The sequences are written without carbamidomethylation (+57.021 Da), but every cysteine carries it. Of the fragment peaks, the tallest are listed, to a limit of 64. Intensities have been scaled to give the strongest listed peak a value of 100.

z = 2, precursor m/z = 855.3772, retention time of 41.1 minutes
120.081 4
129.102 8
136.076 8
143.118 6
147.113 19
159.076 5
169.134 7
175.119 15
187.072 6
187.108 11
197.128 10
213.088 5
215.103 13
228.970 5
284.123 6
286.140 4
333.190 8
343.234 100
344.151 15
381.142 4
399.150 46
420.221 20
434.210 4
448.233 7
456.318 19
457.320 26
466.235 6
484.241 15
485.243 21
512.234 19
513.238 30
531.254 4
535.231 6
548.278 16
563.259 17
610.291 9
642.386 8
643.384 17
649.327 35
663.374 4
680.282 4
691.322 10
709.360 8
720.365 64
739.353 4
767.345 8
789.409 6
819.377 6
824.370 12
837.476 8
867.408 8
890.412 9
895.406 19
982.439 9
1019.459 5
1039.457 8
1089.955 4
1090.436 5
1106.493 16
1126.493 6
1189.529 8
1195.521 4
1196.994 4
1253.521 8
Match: DVEIM(+15.99)SEAQGVNMDR 90%
Elemental formula: C67H112N20O28S2; Calculated mass: 1708.7396 Da; Precursor error: +0.1 ppm; Explained intensity: 15%; Backbone bonds with an ion: 10 of 14; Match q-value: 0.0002; Order not fixed by the main ion series: D1-V2, G10-V11, N12-D14
Annotation: 175.12 y1, 187.11 a2, 215.10 b2, 344.15 b3, 535.23 y4, 691.32 y6, 819.38 y7, 890.41 y8, 1019.46 y9, 1106.49 y10, 1189.53 y11-CH4SO, 1253.52 y11

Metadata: Protease used: trypsin. Acquired on Orbitrap Exploris 480 with HCD.